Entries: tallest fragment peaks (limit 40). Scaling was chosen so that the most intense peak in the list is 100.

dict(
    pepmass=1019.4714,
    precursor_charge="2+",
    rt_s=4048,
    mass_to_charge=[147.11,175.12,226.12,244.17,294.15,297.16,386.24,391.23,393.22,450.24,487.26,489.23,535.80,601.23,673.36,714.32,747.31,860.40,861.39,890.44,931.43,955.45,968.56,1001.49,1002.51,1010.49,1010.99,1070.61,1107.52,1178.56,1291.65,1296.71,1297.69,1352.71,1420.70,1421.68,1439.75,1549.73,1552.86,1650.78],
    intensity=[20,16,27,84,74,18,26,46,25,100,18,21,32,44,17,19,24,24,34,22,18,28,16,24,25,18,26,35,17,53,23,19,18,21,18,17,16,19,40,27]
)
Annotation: {"y1 +K": 147.11, "y2 +P": 244.17, "y3 +F": 391.23, "y9": 1107.52, "y10 +A": 1178.56, "y11 +I": 1291.65, "y12 +E": 1420.70, "y13 +E": 1549.73, "y14 +T": 1650.78, "b4": 489.23, "b6 +EE": 747.31, "b7 +I": 860.40, "b8 +A": 931.43}
Proposed peptide: (+57.02)-SDKTEEIAEEEETVFPK (less likely) / SDK(+57.02)TEEIAEEEETVFPK (less likely) / SD(+57.02)KTEEIAEEEETVFPK (less likely)
The fragments leave the site open.
Precursor neutral mass: 2036.928 Da

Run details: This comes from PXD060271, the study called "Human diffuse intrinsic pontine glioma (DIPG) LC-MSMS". Source species: Homo sapiens. Sample conditions: material: cells; extract: anti-Flag immunoprecipitation. Digestion was done with trypsin. Fragmentation was carried out by HCD, with Q Exactive HF as the instrument.